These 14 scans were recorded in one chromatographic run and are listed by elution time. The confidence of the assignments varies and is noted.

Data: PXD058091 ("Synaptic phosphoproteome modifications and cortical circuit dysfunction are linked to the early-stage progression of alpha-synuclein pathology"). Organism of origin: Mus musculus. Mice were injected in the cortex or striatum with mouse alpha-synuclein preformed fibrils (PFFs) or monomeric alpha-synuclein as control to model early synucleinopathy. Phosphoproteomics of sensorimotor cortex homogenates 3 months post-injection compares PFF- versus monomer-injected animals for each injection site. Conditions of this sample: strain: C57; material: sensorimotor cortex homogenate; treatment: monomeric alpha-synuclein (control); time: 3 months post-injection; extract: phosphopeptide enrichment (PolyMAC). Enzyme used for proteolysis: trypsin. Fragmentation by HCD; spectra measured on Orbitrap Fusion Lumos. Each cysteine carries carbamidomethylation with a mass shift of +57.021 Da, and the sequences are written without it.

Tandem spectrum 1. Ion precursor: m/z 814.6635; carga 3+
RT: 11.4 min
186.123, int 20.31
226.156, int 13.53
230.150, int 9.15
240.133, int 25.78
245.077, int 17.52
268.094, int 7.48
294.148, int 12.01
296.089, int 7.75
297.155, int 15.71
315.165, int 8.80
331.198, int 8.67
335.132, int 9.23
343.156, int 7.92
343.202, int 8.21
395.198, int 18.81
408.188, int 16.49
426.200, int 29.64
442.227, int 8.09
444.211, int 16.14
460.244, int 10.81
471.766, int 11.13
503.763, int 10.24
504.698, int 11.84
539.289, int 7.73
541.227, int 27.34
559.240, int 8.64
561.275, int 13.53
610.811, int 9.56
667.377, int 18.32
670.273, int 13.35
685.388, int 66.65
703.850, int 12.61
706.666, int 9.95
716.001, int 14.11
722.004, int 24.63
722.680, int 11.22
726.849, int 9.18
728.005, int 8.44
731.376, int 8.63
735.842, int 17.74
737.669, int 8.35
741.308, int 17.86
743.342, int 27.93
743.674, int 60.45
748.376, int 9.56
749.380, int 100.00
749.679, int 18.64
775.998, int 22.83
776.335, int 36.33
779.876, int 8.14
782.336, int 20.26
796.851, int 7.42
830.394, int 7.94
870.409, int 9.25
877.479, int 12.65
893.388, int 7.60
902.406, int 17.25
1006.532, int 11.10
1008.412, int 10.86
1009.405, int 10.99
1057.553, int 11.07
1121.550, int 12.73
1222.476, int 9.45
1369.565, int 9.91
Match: EGKEDEAS(+79.97)T(+79.97)DVDEKPKETM(+15.99)K - 99%
Mods: phosphorylation on S8, phosphorylation on T9 and oxidation on M19; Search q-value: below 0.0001; Order not shown by the fragments: E1-K3, E6-D10, P15-E17, M19-K20
Marked peaks: 294.15 y2, 395.20 y3, 749.38 y6, 877.48 y7, 1006.53 y8, 503.76 y8++, 1121.55 y9, 561.28 y9++, 610.81 y10++, 315.17 b3, 444.21 b4, 559.24 b5, 230.15 y2-CH4SO, 331.20 y3-CH4SO, 685.39 y6-CH4SO, 731.38 y6-H2O, 471.77 y8-CH4SO++, 1057.55 y9-CH4SO, 893.39 y15-H3PO4++, 297.16 b3-H2O, 426.20 b4-H2O, 541.23 b5-H2O, 670.27 b6-H2O, 741.31 b7-H2O

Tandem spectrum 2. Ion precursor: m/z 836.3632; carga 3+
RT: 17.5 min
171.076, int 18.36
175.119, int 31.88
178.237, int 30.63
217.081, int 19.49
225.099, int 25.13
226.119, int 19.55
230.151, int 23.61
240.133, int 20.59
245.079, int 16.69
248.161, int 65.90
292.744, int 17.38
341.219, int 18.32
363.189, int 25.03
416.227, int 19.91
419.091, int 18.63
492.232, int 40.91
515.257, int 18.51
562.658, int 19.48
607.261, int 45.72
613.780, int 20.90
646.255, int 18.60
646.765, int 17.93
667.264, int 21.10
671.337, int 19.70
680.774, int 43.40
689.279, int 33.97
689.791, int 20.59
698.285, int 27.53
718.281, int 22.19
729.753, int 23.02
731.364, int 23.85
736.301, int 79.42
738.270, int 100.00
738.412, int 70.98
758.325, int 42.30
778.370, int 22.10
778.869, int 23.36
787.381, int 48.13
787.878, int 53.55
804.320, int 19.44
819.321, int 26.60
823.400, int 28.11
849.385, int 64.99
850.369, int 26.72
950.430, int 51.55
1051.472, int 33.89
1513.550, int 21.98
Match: KNDGVKESSES(+79.97)TNTTIEDEDTK - 25% / KNDGVKESS(+79.97)ESTNTTIEDEDTK - 25% / KNDGVKES(+79.97)SESTNTTIEDEDTK - 20% / KNDGVKESSEST(+79.97)NTTIEDEDTK - 20%
Same sequence; the site is what is uncertain.
Marked peaks under the best match: 248.16 y2, 363.19 y3, 492.23 y4, 607.26 y5, 736.30 y6, 849.39 y7, 950.43 y8, 1051.47 y9, 230.15 y2-H2O, 718.28 y6-H2O, 226.12 b2-NH3, 171.08 b3-NH3++

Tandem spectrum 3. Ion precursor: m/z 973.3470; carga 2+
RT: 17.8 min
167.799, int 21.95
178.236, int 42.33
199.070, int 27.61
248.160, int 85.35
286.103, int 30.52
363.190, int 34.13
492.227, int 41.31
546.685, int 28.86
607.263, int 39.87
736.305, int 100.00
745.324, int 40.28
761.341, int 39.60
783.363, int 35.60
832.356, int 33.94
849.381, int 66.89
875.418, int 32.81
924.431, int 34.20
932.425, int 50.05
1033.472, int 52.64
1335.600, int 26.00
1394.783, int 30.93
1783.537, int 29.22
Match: ES(+79.97)SESTNTT(+79.97)IEDEDTK - 55% / ESS(+79.97)ESTNTT(+79.97)IEDEDTK - 25% / ES(+79.97)SESTNT(+79.97)TIEDEDTK - 5%
Same sequence; the site is what is uncertain.
Marked peaks under the best match: 248.16 y2, 363.19 y3, 492.23 y4, 607.26 y5, 736.31 y6, 849.38 y7, 832.36 y7-NH3, 932.43 y8-H3PO4, 1033.47 y9-H3PO4, 1335.60 y12-H3PO4, 199.07 b2-H3PO4, 286.10 b3-H3PO4

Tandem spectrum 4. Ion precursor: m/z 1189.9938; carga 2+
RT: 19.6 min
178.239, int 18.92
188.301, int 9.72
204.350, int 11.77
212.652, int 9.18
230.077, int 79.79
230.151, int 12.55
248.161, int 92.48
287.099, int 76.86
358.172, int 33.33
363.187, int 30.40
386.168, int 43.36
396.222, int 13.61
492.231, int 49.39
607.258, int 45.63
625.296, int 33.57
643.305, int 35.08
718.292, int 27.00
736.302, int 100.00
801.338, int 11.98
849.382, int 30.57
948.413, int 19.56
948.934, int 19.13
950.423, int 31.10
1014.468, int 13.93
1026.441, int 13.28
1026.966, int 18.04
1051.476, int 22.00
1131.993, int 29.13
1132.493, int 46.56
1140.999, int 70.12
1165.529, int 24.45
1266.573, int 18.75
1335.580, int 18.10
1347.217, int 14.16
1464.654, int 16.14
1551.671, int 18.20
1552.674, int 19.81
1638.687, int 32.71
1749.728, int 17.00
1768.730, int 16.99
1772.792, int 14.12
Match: NDGVKESSES(+79.97)TNTTIEDEDTK - 65% / NDGVKESS(+79.97)ESTNTTIEDEDTK - 20% / NDGVKES(+79.97)SESTNTTIEDEDTK - 10%
Same sequence; the site is what is uncertain.
Marked peaks under the best match: 248.16 y2, 363.19 y3, 492.23 y4, 607.26 y5, 736.30 y6, 849.38 y7, 950.42 y8, 1051.48 y9, 1165.53 y10, 1266.57 y11, 230.08 b2, 287.10 b3, 386.17 b4, 643.31 b6, 230.15 y2-H2O, 718.29 y6-H2O, 1335.58 y12-H3PO4, 1551.67 y14-H3PO4, 1638.69 y15-H3PO4, 948.41 y17-H3PO4++, 625.30 b6-H2O, 358.17 a4, 1141.00 prec-H3PO4++, 1552.67 y14-H3PO4 M+1

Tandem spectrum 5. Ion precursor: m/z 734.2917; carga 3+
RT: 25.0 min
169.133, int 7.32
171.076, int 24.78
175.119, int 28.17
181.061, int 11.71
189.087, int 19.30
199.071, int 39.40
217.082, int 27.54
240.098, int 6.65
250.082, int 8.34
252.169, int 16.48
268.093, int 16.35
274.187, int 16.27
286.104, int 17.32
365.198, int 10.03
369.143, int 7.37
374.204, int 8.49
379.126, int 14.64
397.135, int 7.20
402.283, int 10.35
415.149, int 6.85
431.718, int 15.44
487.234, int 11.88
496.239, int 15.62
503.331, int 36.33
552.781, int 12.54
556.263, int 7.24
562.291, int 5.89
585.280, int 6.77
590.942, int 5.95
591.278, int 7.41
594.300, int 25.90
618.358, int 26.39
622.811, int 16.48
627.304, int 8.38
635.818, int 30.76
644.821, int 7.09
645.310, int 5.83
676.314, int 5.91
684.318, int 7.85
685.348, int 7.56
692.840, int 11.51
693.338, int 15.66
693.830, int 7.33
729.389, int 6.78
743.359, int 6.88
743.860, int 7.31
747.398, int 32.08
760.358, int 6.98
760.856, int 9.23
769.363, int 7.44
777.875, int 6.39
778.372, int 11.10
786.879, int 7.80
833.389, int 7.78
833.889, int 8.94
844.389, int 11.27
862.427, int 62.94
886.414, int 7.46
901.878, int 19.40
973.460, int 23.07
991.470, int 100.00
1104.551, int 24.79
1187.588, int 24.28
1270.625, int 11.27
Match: ESSES(+79.97)TNTT(+79.97)IEDEDTKVR - 35% / ESSEST(+79.97)NTT(+79.97)IEDEDTKVR - 30% / ESS(+79.97)ESTNTT(+79.97)IEDEDTKVR - 20% / ES(+79.97)SESTNTT(+79.97)IEDEDTKVR - 10%
Same sequence; the site is what is uncertain.
Marked peaks under the best match: 175.12 y1, 274.19 y2, 402.28 y3, 503.33 y4, 252.17 y4++, 618.36 y5, 747.40 y6, 374.20 y6++, 862.43 y7, 431.72 y7++, 991.47 y8, 496.24 y8++, 1104.55 y9, 552.78 y9++, 217.08 b2, 729.39 y6-H2O, 365.20 y6-H2O++, 973.46 y8-H2O, 487.23 y8-H2O++, 1187.59 y10-H3PO4, 594.30 y10-H3PO4++, 644.82 y11-H3PO4++, 199.07 b2-H2O, 286.10 b3-H2O, 415.15 b4-H2O, 189.09 a2

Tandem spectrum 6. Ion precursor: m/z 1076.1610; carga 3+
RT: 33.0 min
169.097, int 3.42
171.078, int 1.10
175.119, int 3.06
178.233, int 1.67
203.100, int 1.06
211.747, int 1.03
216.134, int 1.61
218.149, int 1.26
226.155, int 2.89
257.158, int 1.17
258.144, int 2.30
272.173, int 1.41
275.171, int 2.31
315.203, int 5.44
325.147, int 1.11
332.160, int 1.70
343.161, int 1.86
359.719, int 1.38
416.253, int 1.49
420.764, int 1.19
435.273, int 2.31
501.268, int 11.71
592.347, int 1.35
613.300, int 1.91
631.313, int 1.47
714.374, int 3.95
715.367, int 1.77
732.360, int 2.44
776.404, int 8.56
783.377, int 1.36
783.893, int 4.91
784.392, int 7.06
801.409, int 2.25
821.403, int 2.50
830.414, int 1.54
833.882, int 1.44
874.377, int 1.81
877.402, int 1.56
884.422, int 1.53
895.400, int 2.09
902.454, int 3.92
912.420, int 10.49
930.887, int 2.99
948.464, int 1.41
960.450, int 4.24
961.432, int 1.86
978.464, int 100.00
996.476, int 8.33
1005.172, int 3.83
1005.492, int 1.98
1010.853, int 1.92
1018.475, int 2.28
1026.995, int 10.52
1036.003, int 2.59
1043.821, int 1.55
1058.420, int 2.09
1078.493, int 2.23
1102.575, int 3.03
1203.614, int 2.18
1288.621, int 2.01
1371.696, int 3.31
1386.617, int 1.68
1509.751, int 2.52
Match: KPGNNEGSGAPS(+79.97)PLSKSS(+79.97)PATTVTSPNSTPAK - 50% / KPGNNEGSGAPS(+79.97)PLSKS(+79.97)SPATTVTSPNSTPAK - 15% / KPGNNEGSGAPS(+79.97)PLS(+79.97)KSSPATTVTSPNSTPAK - 15% / something else - 20%
Same sequence; the site is what is uncertain.
Marked peaks under the best match: 218.15 y2, 315.20 y3, 416.25 y4, 714.37 y7, 801.41 y8, 902.45 y9, 501.27 y10++, 1102.58 y11, 1203.61 y12, 1371.70 y14, 226.16 b2, 912.42 b10, 1386.62 b14, 784.39 y8-NH3, 895.40 b10-NH3, 1078.49 b12-H3PO4, 1288.62 b14-H3PO4, 884.42 a10

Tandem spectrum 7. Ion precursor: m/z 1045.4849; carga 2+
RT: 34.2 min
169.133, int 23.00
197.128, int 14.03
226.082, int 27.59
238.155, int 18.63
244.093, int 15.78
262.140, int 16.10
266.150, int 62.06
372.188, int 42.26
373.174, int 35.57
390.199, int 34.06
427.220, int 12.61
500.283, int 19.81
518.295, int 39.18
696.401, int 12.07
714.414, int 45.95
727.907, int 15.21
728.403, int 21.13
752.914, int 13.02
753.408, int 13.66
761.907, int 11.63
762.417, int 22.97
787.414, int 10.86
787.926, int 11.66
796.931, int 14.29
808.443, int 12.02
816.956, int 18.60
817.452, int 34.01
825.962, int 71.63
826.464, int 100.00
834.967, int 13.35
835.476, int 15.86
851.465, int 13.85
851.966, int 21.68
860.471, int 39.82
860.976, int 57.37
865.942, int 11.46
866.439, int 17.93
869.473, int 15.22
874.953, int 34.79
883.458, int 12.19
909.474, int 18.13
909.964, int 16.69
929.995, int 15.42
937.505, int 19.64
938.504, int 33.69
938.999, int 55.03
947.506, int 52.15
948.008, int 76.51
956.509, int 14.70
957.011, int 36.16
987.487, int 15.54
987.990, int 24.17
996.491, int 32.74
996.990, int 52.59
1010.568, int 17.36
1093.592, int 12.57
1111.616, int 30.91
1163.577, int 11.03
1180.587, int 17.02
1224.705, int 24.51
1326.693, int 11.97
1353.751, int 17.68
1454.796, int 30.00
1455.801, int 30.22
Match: SSS(+79.97)PVTELTARS(+79.97)PVKQDK - 60% / SS(+79.97)SPVTELTARS(+79.97)PVKQDK - 20% / S(+79.97)SSPVTELTARS(+79.97)PVKQDK - 15%
Same sequence; the site is what is uncertain.
Marked peaks under the best match: 262.14 y2, 390.20 y3, 518.30 y4, 714.41 y6, 874.95 y15++, 372.19 y3-H2O, 373.17 y3-NH3, 500.28 y4-H2O, 696.40 y6-H2O, 1010.57 y9-H3PO4, 1111.62 y10-H3PO4, 1224.71 y11-H3PO4, 1353.75 y12-H3PO4, 1454.80 y13-H3PO4, 727.91 y13-H3PO4++, 825.96 y15-H3PO4++, 866.44 y15-NH3++, 244.09 b3-H3PO4, 996.49 prec-H3PO4++, 427.22 PVTE internal, 728.40 y13-H3PO4++ M+1, 826.46 y15-H3PO4++ M+1, 996.99 prec-H3PO4++ M+1, 1455.80 y13-H3PO4 M+1

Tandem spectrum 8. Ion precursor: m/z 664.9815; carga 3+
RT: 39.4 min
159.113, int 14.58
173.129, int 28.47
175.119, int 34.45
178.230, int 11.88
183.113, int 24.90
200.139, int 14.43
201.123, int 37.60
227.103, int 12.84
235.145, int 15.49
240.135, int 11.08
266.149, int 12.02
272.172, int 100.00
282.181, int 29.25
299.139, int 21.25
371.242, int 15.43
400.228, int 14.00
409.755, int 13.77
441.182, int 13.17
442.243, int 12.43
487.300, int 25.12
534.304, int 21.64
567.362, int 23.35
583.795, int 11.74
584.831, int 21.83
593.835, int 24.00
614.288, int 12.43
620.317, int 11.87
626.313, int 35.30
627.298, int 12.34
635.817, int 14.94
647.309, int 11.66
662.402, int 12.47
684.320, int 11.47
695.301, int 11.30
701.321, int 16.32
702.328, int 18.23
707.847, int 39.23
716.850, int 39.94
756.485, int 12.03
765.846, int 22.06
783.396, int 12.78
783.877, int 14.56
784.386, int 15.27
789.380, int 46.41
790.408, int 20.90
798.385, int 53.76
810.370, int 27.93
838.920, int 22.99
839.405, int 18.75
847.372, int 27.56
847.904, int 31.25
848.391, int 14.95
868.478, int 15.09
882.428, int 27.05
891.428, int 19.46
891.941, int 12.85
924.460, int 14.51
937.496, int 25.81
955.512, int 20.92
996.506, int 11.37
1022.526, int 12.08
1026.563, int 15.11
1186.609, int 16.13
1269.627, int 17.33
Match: ISVYYNEASS(+79.97)HKYVPR - 90% / ISVYYNEAS(+79.97)SHKYVPR - 10%
Same sequence; the site is what is uncertain.
Mods: phosphorylation on S10; Order not shown by the fragments: I1-S2, E7-S10
Marked peaks under the best match: 175.12 y1, 272.17 y2, 371.24 y3, 534.30 y4, 662.40 y5, 400.23 y6++, 627.30 y10++, 684.32 y11++, 765.85 y12++, 847.37 y13++, 201.12 b2, 626.31 b5, 868.48 y7-H3PO4, 955.51 y8-H3PO4, 1026.56 y9-H3PO4, 1269.63 y11-H3PO4, 716.85 y12-H3PO4++, 798.39 y13-H3PO4++, 847.90 y14-H3PO4++, 891.43 y15-H3PO4++, 183.11 b2-H2O, 282.18 b3-H2O, 173.13 a2

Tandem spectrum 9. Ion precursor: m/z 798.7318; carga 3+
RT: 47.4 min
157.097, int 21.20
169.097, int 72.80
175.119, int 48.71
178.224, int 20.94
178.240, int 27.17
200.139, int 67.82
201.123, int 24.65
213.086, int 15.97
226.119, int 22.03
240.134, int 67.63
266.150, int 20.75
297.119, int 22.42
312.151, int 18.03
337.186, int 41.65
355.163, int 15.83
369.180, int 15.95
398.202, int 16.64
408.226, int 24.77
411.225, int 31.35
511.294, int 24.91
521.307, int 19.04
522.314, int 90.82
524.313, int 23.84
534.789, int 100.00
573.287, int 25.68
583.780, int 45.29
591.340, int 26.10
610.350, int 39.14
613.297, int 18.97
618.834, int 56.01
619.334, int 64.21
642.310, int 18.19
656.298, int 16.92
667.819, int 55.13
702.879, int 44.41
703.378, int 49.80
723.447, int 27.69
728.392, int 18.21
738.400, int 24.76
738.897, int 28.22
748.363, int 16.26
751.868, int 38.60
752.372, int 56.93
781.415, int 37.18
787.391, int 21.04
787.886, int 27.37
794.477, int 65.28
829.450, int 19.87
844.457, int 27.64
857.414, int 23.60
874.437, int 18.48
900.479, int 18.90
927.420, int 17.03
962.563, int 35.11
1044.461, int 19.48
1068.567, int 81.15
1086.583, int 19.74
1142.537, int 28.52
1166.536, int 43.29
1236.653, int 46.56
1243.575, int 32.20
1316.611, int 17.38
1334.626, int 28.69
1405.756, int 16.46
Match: AKS(+79.97)ELVLAPAPAPAATHS(+79.97)PLHR - 99%
Mods: phosphorylation on S3 and phosphorylation on S18; Order not shown by the fragments: A1-K2, S3-L7, P9-A10, P11-A12, P13-A15, T16-S18, P19-H21
Marked peaks: 175.12 y1, 522.31 y4, 927.42 y7, 1166.54 y10, 583.78 y10++, 1334.63 y12, 667.82 y12++, 751.87 y14++, 787.39 y15++, 200.14 b2, 591.34 y5-H3PO4, 728.39 y6-H3PO4, 829.45 y7-H3PO4, 900.48 y8-H3PO4, 1068.57 y10-H3PO4, 534.79 y10-H3PO4++, 1236.65 y12-H3PO4, 1316.61 y12-H2O, 618.83 y12-H3PO4++, 702.88 y14-H3PO4++, 738.40 y15-H3PO4++, 844.46 y17-H3PO4++, 398.20 b4-H3PO4, 511.29 b5-H3PO4, 610.35 b6-H3PO4, 723.45 b7-H3PO4, 794.48 b8-H3PO4, 874.44 b8-H2O, 962.56 b10-H3PO4, 169.10 AP internal, 240.13 APA internal, 266.15 PAP internal, 337.19 APAP internal, 408.23 PAPAA internal, 619.33 y12-H3PO4++ M+1, 703.38 y14-H3PO4++ M+1, 738.90 y15-H3PO4++ M+1, 752.37 y14++ M+1, 787.89 y15++ M+1

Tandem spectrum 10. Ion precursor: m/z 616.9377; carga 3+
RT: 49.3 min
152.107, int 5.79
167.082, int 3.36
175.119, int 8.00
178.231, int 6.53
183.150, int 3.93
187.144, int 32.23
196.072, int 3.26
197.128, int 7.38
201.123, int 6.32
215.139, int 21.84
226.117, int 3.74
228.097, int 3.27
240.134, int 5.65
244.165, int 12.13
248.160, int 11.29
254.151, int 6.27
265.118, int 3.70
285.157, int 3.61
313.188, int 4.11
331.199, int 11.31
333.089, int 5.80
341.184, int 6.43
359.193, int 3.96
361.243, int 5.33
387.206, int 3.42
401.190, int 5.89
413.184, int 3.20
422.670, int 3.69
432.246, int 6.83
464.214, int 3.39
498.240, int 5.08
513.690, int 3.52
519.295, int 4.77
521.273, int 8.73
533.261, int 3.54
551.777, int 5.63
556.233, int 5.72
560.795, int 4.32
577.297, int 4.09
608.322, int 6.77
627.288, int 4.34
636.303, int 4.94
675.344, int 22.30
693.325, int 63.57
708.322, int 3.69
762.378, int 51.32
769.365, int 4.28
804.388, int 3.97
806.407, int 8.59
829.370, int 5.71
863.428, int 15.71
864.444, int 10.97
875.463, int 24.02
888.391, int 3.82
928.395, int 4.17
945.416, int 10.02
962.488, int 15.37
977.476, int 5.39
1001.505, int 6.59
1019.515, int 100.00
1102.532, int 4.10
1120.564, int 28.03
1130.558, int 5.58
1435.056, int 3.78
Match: GSS(+79.97)QREFNGLGDCLTK - 55% / GS(+79.97)SQREFNGLGDCLTK - 40%
Same sequence; the site is what is uncertain.
Marked peaks under the best match: 248.16 y2, 361.24 y3, 521.27 y4, 636.30 y5, 693.33 y6, 806.41 y7, 863.43 y8, 977.48 y9, 627.29 y11++, 769.37 y13++, 498.24 b5-H3PO4, 888.39 b8-H3PO4, 945.42 b9-H3PO4, 513.69 b9-NH3++, 285.16 NGL internal
Probably co-isolated: LTGSLSGWTSPK/2 at m/z 617.33, with 215.14 b2, 244.17 y2, 331.20 y3, 359.19 b4, 432.25 y4, 675.34 y6, 762.38 y7, 875.46 y8, 962.49 y9, 1019.52 y10, 1120.56 y11

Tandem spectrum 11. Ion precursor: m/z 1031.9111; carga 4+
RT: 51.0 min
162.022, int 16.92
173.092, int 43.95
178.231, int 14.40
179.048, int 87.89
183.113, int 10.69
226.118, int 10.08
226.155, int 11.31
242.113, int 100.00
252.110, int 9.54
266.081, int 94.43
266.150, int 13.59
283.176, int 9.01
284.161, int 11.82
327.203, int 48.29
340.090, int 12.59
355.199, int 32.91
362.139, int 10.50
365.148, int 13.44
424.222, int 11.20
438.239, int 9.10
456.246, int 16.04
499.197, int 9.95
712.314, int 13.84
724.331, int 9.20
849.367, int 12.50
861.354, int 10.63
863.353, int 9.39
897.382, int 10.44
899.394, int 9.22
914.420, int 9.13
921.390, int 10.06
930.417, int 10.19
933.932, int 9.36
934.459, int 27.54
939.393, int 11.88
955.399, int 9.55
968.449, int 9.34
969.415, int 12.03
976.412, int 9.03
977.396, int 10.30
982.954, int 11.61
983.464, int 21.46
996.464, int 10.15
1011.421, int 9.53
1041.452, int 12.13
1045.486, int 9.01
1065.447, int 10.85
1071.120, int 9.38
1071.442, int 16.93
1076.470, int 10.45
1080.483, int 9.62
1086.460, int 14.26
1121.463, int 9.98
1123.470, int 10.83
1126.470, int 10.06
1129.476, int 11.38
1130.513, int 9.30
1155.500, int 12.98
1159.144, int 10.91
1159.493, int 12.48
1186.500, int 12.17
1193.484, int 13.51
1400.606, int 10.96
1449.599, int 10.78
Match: TAS(+79.97)LTSASSVDGSRPQPCAHS(+79.97)DSSEGMGQVNHTMEVSC - 15% / TAS(+79.97)LTSASSVDGSRPQPCAHSDS(+79.97)SEGMGQVNHTMEVSC - 15% / TAS(+79.97)LTSASSVDGSRPQPCAHSDSS(+79.97)EGMGQVNHTMEVSC - 10% / TAS(+79.97)LTSAS(+79.97)SVDGSRPQPCAHSDSSEGMGQVNHTMEVSC - 10% / something else - 50%
Same sequence; the site is what is uncertain.
Marked peaks under the best match: 179.05 y1, 266.08 y2, 365.15 y3, 863.35 y7, 977.40 y8, 1076.47 y9, 1449.60 y13, 173.09 b2, 340.09 b3, 1400.61 b14, 1186.50 y10-H2O, 242.11 b3-H3PO4, 355.20 b4-H3PO4, 456.25 b5-H3PO4, 1080.48 b21-H3PO4++, 226.12 PQ internal, 252.11 NH internal, 362.14 TME internal, 499.20 HTME internal

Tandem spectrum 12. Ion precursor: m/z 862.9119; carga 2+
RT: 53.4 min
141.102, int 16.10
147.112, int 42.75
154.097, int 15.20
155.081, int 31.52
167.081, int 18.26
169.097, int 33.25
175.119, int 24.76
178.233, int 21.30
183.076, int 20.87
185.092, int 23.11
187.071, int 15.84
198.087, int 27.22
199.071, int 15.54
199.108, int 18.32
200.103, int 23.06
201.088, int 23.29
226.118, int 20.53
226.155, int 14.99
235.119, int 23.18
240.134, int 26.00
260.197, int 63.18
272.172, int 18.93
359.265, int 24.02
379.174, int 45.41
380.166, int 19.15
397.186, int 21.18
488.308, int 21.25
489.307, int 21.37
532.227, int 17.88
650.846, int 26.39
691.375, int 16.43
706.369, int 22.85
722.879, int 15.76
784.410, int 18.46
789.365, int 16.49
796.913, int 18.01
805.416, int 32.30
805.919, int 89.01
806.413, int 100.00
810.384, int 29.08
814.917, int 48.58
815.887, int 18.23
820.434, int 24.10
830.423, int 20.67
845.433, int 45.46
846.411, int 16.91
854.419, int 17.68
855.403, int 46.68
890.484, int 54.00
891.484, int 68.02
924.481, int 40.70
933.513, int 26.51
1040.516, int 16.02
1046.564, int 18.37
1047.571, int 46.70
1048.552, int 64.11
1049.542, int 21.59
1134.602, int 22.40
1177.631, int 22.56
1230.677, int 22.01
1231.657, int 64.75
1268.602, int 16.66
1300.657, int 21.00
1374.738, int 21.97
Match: QAQS(+79.97)PSGVSSEVEVLK - 98%
Mods: phosphorylation on S4; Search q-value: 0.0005; Order not shown by the fragments: Q1-A2, Q3-S6, G7-V8, S9-V12
Marked peaks: 147.11 y1, 260.20 y2, 359.27 y3, 488.31 y4, 890.48 y8, 1046.56 y10, 200.10 b2, 183.08 b2-NH3, 397.19 b4-H3PO4

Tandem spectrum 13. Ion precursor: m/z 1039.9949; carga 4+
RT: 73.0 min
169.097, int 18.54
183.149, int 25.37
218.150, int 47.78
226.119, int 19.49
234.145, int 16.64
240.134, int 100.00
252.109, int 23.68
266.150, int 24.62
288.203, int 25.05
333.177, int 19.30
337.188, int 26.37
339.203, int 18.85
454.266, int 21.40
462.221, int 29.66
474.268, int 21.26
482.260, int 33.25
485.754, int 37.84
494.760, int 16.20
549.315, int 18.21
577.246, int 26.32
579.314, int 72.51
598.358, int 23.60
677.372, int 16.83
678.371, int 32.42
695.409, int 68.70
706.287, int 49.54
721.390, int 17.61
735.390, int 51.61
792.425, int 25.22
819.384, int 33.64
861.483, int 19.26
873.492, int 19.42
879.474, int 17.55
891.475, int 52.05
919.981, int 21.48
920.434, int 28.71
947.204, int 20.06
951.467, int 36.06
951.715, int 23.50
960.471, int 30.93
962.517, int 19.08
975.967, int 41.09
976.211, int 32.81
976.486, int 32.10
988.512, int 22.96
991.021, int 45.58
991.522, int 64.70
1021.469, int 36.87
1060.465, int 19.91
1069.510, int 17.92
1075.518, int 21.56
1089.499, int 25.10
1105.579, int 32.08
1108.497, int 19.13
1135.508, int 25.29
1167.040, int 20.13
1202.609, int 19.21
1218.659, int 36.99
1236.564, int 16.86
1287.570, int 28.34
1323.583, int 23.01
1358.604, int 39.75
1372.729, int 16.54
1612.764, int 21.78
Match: GS(+79.97)LPPAALEPQTTVIHNPVDGIKESSDSTNTTIEDEDAK - 60% / GSLPPAALEPQTTVIHNPVDGIKES(+79.97)SDSTNTTIEDEDAK - 10% / GSLPPAALEPQTTVIHNPVDGIKESS(+79.97)DSTNTTIEDEDAK - 10% / something else - 20%
Same sequence; the site is what is uncertain.
Marked peaks under the best match: 218.15 y2, 333.18 y3, 462.22 y4, 577.25 y5, 706.29 y6, 819.38 y7, 920.43 y8, 1021.47 y9, 1135.51 y10, 1236.56 y11, 1323.58 y12, 1167.04 y22-H2O++, 1612.76 y30-NH3++, 240.13 b3-H3PO4, 337.19 b4-H3PO4, 266.15 PPA internal, 482.26 PAALE internal, 579.31 PPAALE internal

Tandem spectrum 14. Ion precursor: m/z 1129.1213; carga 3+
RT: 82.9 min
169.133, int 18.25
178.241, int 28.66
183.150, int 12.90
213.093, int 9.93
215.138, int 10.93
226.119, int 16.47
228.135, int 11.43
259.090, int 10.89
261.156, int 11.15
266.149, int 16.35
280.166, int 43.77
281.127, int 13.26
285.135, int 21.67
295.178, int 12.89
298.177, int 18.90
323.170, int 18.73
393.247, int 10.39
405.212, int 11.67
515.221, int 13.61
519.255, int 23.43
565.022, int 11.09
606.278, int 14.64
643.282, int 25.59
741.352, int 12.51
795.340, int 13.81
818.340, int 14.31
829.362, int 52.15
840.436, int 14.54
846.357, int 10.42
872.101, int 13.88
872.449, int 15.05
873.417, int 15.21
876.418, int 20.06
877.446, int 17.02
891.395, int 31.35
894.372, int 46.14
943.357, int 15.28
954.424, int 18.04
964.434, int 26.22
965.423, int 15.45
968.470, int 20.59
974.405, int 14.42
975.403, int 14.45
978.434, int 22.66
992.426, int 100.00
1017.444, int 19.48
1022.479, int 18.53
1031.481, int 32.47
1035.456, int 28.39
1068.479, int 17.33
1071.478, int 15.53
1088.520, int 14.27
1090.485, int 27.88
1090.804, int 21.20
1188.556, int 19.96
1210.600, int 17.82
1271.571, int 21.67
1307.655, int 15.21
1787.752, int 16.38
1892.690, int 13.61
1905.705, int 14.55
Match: HFTEQWYPVTLPTGS(+79.97)GGS(+79.97)GGMGSGGGGGSGGGSGGK - 20% / HFTEQWYPVTLPT(+79.97)GSGGS(+79.97)GGMGSGGGGGSGGGSGGK - 15% / HFTEQWYPVT(+79.97)LPTGSGGS(+79.97)GGMGSGGGGGSGGGSGGK - 15% / HFTEQWYPVTLPT(+79.97)GS(+79.97)GGSGGMGSGGGGGSGGGSGGK - 10% / something else - 40%
Same sequence; the site is what is uncertain.
Marked peaks under the best match: 261.16 y3, 405.21 y5, 519.26 y7, 606.28 y8, 891.40 y13, 978.43 y14, 1035.46 y15, 285.14 b2, 515.22 b4, 643.28 b5, 829.36 b6, 992.43 b7, 1188.56 b9, 1017.44 y15-H2O, 943.36 y25-H3PO4++, 974.41 b7-H2O, 975.40 b7-NH3, 1071.48 b8-H2O, 1271.57 b10-H2O, 741.35 b12-H2O++, 964.43 a7, 280.17 PVT-H2O internal, 298.18 PVT internal